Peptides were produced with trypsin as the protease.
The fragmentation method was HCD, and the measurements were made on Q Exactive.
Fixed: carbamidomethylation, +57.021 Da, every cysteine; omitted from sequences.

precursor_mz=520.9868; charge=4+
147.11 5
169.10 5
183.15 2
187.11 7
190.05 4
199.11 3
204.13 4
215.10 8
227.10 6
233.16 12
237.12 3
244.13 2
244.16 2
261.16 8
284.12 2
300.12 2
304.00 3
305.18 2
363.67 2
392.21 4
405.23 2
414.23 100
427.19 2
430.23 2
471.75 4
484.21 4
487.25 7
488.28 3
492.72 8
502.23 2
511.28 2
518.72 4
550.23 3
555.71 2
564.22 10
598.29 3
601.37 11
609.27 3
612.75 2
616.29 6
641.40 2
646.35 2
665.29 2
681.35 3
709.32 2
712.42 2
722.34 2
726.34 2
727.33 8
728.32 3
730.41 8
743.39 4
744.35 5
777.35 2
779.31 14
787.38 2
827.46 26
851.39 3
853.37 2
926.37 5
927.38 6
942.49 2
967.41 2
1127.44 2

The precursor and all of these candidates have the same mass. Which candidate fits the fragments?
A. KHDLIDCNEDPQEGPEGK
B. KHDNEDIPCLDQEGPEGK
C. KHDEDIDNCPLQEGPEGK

C, KHDEDIDNCPLQEGPEGK. Counting the matched b and y ions gives 7 for A, 7 for B and 14 for C.

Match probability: 99%
Annotated peaks:
y(1)	147.11
y(2)	204.13
y(4)	430.23
y(5)	487.25
y(5)(2+)	244.13
y(6)	616.29
y(7)	744.35
b(7)	853.37
b(7)(2+)	427.19
b(8)	967.41
b(8)(2+)	484.21
b(9)	1127.44
b(9)(2+)	564.22
b(10)(2+)	612.75
y(2)-NH3	187.11
y(6)-H2O	598.29
y(7)-H2O	726.34
y(7)-NH3	727.33
y(7)-H2O(2+)	363.67
y(14)-H2O(2+)	777.35
b(9)-NH3(2+)	555.71
internal EGP	284.12